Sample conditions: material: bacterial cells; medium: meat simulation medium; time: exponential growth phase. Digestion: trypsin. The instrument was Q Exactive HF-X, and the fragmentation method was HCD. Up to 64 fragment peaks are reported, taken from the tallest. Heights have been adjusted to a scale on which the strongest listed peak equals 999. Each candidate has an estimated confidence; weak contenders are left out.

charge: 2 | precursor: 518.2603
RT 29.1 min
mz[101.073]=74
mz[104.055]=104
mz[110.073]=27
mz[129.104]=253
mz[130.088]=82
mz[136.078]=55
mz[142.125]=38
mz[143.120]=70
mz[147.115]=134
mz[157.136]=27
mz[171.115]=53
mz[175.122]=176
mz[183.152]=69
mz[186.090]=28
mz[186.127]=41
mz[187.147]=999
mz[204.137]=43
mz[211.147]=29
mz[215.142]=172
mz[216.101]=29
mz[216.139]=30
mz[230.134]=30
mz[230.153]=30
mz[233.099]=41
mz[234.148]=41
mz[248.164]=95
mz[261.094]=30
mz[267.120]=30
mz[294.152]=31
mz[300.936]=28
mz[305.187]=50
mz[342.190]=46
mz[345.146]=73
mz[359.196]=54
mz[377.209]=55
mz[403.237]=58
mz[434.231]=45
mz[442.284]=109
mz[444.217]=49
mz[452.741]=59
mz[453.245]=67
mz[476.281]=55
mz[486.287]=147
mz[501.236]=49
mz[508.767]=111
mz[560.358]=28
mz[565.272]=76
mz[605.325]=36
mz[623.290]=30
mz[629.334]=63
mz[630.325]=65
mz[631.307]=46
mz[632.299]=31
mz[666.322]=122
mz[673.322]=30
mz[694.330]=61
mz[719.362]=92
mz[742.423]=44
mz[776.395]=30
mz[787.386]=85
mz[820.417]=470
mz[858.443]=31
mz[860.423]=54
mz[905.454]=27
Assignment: MPIAGGNTM[+15.9949]K
Reliability: fairly high
Modifications: oxidation on M9
Elemental formula: C42H74N12O14S2
Calculated mass: 1034.4889 Da
Bonds covered: 5 of 9
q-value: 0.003
Measured neutral mass: 1034.506 Da
Residues the ladder does not order: P2-I3, G5-T8
Annotation:
y1+: 147.115
y2+: 294.152
y6+: 623.290
y7+: 694.330
y9++: 452.741
b3+: 342.190
y1-H2O+: 129.104
y1-NH3+: 130.088
y2-CH4SO+: 230.153
y7-CH4SO+: 630.325
immonium M: 104.055
y9++ 13C: 453.245
Likely also present: TITNEVETK [z=2] - b2+ 215.142, y2+ 248.164, y3+ 377.209, y4+ 476.281, y5+ 605.325, y7+ 820.417